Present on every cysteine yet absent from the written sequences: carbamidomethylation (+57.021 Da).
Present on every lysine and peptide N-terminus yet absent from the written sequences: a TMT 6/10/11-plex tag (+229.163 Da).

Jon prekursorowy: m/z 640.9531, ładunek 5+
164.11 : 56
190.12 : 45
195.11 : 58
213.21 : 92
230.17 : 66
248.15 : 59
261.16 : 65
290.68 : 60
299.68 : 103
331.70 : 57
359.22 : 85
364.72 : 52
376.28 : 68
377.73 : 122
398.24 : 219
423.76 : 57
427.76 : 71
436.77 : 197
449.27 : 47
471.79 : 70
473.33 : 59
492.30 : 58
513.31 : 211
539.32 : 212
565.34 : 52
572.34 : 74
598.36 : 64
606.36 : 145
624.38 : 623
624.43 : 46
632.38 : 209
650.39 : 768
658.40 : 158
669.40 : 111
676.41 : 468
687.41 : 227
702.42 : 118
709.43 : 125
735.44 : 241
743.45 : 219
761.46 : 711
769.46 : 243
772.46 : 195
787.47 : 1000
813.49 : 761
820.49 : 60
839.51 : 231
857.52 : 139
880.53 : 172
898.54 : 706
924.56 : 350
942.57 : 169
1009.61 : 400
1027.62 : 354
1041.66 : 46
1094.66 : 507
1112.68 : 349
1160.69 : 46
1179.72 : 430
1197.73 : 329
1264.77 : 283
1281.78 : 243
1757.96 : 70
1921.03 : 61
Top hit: VLVTVEEDDTIMEELVDNHGKK 60%
Measured neutral mass: 3199.729 Da
What each peak is: 230.17 tag ion | 376.28 y1 | 624.43 b4-H2O | 676.41 y8-NH3^2 | 1041.66 y5 | 1757.96 y11

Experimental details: The specimen is from Homo sapiens. Conditions of this sample: material: esophageal biopsy; multiplexed: Barrett's esophagus, paired adjacent normal and non-Barrett's control biopsies. Enzyme used for proteolysis: trypsin. MS used: Q Exactive HF-X. Fragments with a clear isotope pattern were recalculated as singly charged ions.